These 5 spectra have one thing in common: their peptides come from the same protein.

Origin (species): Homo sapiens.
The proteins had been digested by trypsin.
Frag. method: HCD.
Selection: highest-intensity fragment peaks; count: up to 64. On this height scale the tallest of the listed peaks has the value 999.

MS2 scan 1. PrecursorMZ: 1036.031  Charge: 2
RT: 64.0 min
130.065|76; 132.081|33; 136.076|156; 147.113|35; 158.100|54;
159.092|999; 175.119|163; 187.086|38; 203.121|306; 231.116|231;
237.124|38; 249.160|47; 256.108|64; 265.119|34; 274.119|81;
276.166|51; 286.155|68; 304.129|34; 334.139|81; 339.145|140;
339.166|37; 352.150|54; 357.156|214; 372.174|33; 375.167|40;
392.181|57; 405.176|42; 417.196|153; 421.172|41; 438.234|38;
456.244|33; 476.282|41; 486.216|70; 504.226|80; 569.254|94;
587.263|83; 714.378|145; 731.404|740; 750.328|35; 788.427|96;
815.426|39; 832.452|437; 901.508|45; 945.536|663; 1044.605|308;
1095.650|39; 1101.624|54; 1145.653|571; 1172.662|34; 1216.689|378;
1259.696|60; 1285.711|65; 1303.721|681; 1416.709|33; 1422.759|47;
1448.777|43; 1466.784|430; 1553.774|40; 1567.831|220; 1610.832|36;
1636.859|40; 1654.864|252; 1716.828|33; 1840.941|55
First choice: MVWSTYSATVLTPGTTVTR [confident]
Assignments: 136.076 = Y immonium | 159.092 = W immonium | 175.119 = y1+ | 203.121 = a2+ | 231.116 = b2+ | 237.124 = int(TY-CO) | 256.108 = int(WS-H2O) | 265.119 = int(TY) | 274.119 = int(WS) | 276.166 = y2+ | 286.155 = int(VW) | 334.139 = int(STY-H2O) | 352.150 = int(STY) | 357.156 = int(WST-H2O) | 375.167 = int(WST) | 417.196 = b3+ | 456.244 = int(PGTTV) | 476.282 = y4+ | 486.216 = b4-H2O+ | 504.226 = b4+ | 587.263 = b5-H2O+ | 714.378 = y7-NH3+ | 731.404 = y7+ | 750.328 = b6-H2O+ | 815.426 = y8-NH3+ | 832.452 = y8+ | 945.536 = y9+ | 1044.605 = y10+ | 1145.653 = y11+ | 1216.689 = y12+ | 1285.711 = y13-H2O+ | 1303.721 = y13+ | 1448.777 = y14-H2O+ | 1466.784 = y14+ | 1567.831 = y15+ | 1636.859 = y16-H2O+ | 1654.864 = y16+ | 1840.941 = y17+

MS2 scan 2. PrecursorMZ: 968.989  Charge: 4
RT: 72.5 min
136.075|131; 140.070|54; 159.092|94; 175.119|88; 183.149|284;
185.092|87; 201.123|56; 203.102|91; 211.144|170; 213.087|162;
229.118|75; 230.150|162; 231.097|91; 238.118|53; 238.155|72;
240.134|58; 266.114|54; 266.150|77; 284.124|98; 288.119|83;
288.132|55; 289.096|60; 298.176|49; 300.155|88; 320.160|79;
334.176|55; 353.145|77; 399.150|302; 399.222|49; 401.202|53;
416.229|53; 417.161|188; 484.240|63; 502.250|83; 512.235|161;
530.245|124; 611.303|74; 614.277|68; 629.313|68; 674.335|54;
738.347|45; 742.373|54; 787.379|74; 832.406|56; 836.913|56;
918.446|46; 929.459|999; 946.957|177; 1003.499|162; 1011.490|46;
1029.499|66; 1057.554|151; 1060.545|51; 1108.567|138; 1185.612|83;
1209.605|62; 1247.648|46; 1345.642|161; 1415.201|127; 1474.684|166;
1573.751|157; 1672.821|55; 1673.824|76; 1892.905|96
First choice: ETADLVWTKPLSDGGSPILGYVVEC[Carbamidomethyl]QKPGTAQWNR [confident]
Assignments: 136.075 = Y immonium | 159.092 = W immonium | 175.119 = y1+ | 183.149 = int(PL-CO) | 185.092 = int(SP) | 201.123 = int(LS) | 203.102 = a2+ | 211.144 = int(PL) | 213.087 = b2-H2O+ | 229.118 = int(DL) | 230.150 = int(TK) | 231.097 = b2+ | 284.124 = b3-H2O+ | 288.119 = int(TAD) | 288.132 = int(WT) | 289.096 = int(C[Carbamidomethyl]Q) | 298.176 = int(PLS) | 300.155 = int(ADL) | 320.160 = int(GYV) | 334.176 = int(LGY) | 399.150 = b4-H2O+ | 399.222 = int(ADLV) | 401.202 = int(TADL) | 416.229 = int(WTK) | 417.161 = b4+ | 502.250 = a5+ | 512.235 = b5-H2O+ | 530.245 = b5+ | 611.303 = b6-H2O+ | 629.313 = b6+ | 674.335 = y5+ | 787.379 = y13++ | 832.406 = y7+ | 836.913 = y14++ | 918.446 = y15++ | 929.459 = y8+ | 946.957 = y16++ | 1003.499 = y17++ | 1057.554 = y9+ | 1108.567 = y19++ | 1185.612 = y10+ | 1345.642 = y11+ | 1415.201 = y26++ | 1474.684 = y12+ | 1573.751 = y13+ | 1672.821 = y14+ | 1673.824 = y14+ isotope | 1892.905 = y16+

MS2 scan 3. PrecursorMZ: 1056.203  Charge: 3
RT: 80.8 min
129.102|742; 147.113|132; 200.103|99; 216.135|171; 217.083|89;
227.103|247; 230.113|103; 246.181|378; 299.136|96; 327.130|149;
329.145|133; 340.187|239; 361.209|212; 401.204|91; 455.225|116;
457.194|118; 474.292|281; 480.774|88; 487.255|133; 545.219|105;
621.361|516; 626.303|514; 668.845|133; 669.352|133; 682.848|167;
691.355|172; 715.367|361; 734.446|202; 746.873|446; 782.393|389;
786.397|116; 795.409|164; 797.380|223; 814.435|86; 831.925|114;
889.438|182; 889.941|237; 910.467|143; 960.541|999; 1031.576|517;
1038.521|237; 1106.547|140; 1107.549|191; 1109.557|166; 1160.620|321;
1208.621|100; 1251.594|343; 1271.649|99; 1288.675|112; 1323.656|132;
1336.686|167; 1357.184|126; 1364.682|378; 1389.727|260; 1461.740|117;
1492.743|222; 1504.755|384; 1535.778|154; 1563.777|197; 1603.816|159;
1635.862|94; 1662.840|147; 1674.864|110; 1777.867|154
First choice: [Gln->pyro-Glu]-QGASKPSRPTEEIQAVDTQEAPEIFLDVK [confident]
Assignments: 129.102 = y1-H2O+ | 147.113 = y1+ | 200.103 = int(QA) | 216.135 = int(SK) | 217.083 = int(DT) | 227.103 = int(PE) | 230.113 = int(TQ) | 246.181 = y2+ | 299.136 = a4+ | 327.130 = b4+ | 329.145 = int(QEA) | 340.187 = int(PEI) | 361.209 = y3+ | 455.225 = b5+ | 457.194 = int(PTEE) | 474.292 = y4+ | 480.774 = y8++ | 487.255 = int(PEIF) | 621.361 = y5+ | 626.303 = b12++ | 682.848 = b13++ | 715.367 = int(PEIFLD) | 734.446 = y6+ | 746.873 = b14++ | 782.393 = b15++ | 795.409 = b8+ | 831.925 = b16++ | 889.438 = b17++ | 889.941 = b17++ isotope | 960.541 = y8+ | 1031.576 = y9+ | 1160.620 = y10+ | 1251.594 = b12+ | 1271.649 = y11-NH3+ | 1288.675 = y11+ | 1336.686 = a13+ | 1364.682 = b13+ | 1389.727 = y12+ | 1492.743 = b14+ | 1504.755 = y13+ | 1535.778 = a15+ | 1563.777 = b15+ | 1603.816 = y14+ | 1662.840 = b16+ | 1674.864 = y15+ | 1777.867 = b17+

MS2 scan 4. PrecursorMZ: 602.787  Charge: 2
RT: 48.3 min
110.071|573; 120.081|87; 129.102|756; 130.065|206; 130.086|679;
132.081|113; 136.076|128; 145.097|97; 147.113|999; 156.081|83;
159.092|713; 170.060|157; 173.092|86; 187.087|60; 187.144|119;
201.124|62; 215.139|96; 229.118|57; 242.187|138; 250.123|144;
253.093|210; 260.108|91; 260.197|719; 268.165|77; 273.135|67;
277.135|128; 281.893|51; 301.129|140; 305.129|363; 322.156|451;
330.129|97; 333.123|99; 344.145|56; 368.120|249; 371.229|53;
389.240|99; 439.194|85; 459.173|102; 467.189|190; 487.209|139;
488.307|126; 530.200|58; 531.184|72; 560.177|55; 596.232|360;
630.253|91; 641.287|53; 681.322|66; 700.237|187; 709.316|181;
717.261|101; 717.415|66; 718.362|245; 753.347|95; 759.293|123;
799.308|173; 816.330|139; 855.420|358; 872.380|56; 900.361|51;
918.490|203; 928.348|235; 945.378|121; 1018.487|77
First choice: WYHN[Deamidated]DVELK [confident]
Assignments: 110.071 = H immonium | 129.102 = y1-H2O+ | 130.086 = y1-NH3+ | 136.076 = Y immonium | 147.113 = y1+ | 159.092 = W immonium | 201.124 = int(VE-CO) | 229.118 = int(VE) | 242.187 = y2-H2O+ | 253.093 = int(HN[Deamidated]) | 260.197 = y2+ | 273.135 = int(YH-CO) | 301.129 = int(YH) | 322.156 = a2+ | 330.129 = int(N[Deamidated]DV) | 344.145 = int(DVE) | 368.120 = int(HN[Deamidated]D) | 371.229 = y3-H2O+ | 389.240 = y3+ | 459.173 = int(N[Deamidated]DVE) | 467.189 = int(HN[Deamidated]DV) | 487.209 = b3+ | 488.307 = y4+ | 531.184 = int(YHN[Deamidated]D) | 700.237 = b5-NH3+ | 717.261 = b5+ | 718.362 = y6+ | 799.308 = b6-NH3+ | 816.330 = b6+ | 855.420 = y7+ | 928.348 = b7-NH3+ | 945.378 = b7+ | 1018.487 = y8+

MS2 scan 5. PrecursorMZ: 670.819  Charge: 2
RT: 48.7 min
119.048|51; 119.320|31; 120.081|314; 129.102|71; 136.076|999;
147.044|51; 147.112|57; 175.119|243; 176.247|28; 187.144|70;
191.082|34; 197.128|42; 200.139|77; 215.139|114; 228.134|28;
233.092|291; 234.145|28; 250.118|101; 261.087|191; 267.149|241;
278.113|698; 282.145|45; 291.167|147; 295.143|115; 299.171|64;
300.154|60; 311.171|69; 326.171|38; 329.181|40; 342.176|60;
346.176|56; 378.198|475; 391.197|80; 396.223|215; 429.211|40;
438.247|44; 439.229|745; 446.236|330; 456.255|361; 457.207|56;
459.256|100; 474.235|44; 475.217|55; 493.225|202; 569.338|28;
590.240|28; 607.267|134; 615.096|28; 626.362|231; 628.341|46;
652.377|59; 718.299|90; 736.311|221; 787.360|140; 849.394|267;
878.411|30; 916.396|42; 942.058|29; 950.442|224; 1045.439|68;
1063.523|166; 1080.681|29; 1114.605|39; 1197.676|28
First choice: YNLTLENN[Deamidated]SGSK [confident]
Assignments: 129.102 = y1-H2O+ | 136.076 = Y immonium | 147.112 = y1+ | 187.144 = int(LT-CO) | 197.128 = int(LT-H2O) | 200.139 = int(NL-CO) | 215.139 = int(LT) | 228.134 = int(NL) | 234.145 = y2+ | 250.118 = a2+ | 261.087 = b2-NH3+ | 278.113 = b2+ | 291.167 = y3+ | 311.171 = int(NLT-H2O) | 329.181 = int(NLT) | 378.198 = y4+ | 391.197 = b3+ | 474.235 = b4-H2O+ | 475.217 = b4-NH3+ | 493.225 = y5+ | 590.240 = y6-NH3+ | 607.267 = y6+ | 718.299 = y7-H2O+ | 736.311 = y7+ | 849.394 = y8+ | 950.442 = y9+ | 1063.523 = y10+

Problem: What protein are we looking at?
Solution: Titin (TTN, Q8WZ42).